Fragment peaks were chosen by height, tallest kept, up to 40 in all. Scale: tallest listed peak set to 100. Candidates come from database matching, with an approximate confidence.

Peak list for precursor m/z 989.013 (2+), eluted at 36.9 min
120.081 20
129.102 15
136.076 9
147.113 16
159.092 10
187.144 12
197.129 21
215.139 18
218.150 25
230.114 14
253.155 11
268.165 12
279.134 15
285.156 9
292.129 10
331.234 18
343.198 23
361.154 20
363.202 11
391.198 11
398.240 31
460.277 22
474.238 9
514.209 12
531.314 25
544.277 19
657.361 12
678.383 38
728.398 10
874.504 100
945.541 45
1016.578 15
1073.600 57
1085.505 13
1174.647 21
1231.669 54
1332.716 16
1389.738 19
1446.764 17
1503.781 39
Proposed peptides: {"ITAGMGGGTGTGAAPVFAEIAK": 0.99}
Modified residues: none
Monoisotopic mass: 1976.0037 Da
Share of listed intensity explained: 84%
Cleavages seen: 18 of 21
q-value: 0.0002
Protein: Cell division protein FtsZ (ftsZ, A0A2S6EV62)
Residues: 103-124
Organism: Legionella pneumophila
Neutral mass: 1976.011 Da
Specificity: one end was not made by the enzyme
Peak identities:
120.081 20 immonium F
129.102 15 y1-H2O
136.076 9 unknown
147.113 16 y1
159.092 10 unknown
187.144 12 a2
197.129 21 b2-H2O
215.139 18 b2
218.150 25 y2
230.114 14 int(TAG)
253.155 11 unknown
268.165 12 b3-H2O
279.134 15 unknown
285.156 9 unknown
292.129 10 unknown
331.234 18 y3
343.198 23 b4
361.154 20 int(TAGM)
363.202 11 unknown
391.198 11 unknown
398.240 31 unknown
460.277 22 y4
474.238 9 b5
514.209 12 unknown
531.314 25 y5
544.277 19 int(PVFAE)
657.361 12 int(PVFAEI)
678.383 38 y6
728.398 10 unknown
874.504 100 y8
945.541 45 y9
1016.578 15 y10
1073.600 57 y11
1085.505 13 b14-H2O
1174.647 21 y12
1231.669 54 y13
1332.716 16 y14
1389.738 19 y15
1446.764 17 y16
1503.781 39 y17

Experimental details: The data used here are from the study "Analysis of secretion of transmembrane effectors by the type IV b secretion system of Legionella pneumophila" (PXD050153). The biological material was derived from Legionella pneumophila. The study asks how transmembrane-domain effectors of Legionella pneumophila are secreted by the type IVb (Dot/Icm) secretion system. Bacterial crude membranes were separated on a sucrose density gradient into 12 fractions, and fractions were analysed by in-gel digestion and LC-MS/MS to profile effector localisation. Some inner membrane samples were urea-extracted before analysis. Enzymatic digestion was performed using trypsin. Instrument: Q Exactive; fragmentation: HCD.